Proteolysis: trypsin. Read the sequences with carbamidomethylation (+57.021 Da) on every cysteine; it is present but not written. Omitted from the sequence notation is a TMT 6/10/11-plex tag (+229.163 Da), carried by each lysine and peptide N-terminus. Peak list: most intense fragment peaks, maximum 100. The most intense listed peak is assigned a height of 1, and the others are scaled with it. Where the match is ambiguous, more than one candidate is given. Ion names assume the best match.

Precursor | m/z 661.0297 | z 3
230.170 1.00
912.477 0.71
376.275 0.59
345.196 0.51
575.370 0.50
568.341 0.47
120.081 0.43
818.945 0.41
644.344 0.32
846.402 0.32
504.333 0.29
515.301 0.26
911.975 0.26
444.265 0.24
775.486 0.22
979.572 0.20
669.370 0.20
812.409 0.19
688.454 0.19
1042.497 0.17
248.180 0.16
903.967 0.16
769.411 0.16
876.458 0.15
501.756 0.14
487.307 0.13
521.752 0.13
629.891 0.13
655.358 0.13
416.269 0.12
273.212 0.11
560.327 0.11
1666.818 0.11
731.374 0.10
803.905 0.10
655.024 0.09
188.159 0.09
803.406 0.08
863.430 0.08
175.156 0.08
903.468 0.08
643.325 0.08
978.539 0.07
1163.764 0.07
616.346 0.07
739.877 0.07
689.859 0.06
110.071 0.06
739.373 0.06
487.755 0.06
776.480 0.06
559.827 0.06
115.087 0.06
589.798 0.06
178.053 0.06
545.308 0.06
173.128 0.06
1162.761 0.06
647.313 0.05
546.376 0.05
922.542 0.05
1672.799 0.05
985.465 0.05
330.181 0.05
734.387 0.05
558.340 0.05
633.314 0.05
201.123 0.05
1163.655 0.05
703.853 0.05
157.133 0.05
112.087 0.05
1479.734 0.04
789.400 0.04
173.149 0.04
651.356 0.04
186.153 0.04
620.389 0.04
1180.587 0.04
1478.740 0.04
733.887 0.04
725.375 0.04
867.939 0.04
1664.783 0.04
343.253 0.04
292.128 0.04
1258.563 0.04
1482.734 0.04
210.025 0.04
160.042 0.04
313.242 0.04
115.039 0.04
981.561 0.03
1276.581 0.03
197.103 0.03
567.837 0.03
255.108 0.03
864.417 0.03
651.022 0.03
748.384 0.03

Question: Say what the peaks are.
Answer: [(376.275, "y1"), (504.333, "y2"), (575.370, "y3"), (688.454, "y4"), (775.486, "y5"), (979.572, "y7"), (568.341, "y8++"), (669.370, "y10++"), (733.887, "y11++"), (769.411, "y12++"), (818.945, "y13++"), (345.196, "b1"), (444.265, "b2"), (515.301, "b3"), (644.344, "b4"), (731.374, "b5"), (846.402, "b6"), (501.756, "b7++"), (647.313, "b10++"), (703.853, "b11++"), (739.373, "b12++"), (803.406, "b13++"), (558.340, "y3-NH3"), (559.827, "y8-NH3++"), (725.375, "y11-NH3++"), (1042.497, "b8-NH3"), (521.752, "b8-NH3++"), (416.269, "a2"), (487.307, "a3"), (616.346, "a4"), (655.024, "precursor-H2O+++"), (655.358, "precursor-NH3+++"), (173.128, "internal SL-CO"), (201.123, "internal SL"), (292.128, "internal GFS"), (112.087, "Imm-R-NH3"), (120.081, "Imm-F"), (230.170, "intact tag"), (734.387, "y11++ isotope"), (739.877, "b12++ isotope"), (803.905, "b13++ isotope")]

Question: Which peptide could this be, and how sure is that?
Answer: DVAESDRGFSLAQK [99%]

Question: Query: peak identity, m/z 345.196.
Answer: The ion b1 gives the peak at m/z 345.196; it corresponds to the first residue (D), charge 1+.

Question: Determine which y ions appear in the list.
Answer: y1, y2, y3, y4, y5, y7, y8, y10, y11, y12 and y13.

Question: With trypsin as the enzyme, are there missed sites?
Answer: 1 missed: after R7.

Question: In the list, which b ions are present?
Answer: b1, b2, b3, b4, b5, b6, b7, b10, b11, b12 and b13.